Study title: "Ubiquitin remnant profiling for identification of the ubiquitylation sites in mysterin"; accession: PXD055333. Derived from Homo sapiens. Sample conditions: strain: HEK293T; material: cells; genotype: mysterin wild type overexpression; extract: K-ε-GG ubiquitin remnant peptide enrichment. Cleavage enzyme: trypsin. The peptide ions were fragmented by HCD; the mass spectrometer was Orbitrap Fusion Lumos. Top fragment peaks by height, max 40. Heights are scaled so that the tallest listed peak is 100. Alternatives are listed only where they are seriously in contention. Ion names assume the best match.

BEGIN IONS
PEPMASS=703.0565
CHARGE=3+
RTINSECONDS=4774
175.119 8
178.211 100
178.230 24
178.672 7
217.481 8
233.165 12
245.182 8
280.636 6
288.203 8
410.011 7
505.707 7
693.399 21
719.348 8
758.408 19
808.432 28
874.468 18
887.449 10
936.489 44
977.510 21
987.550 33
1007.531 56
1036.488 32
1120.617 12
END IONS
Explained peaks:
175.12: y1
288.20: y2
693.40: y4
808.43: y5
936.49: y6
1007.53: y7
1120.62: y8
874.47: b7
987.55: b8
233.17: a2
Proposed peptide: FIDKQLELLAQDYK(+114.04)LR
Posterior probability: 99%
PTMs: a diglycine remnant of ubiquitin on K14; Theoretical neutral mass: 2106.1473 Da; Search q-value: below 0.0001; Protein match: Mitofusin-2 (MFN2, O95140); Residues: 403-418; Measured neutral mass: 2106.148 Da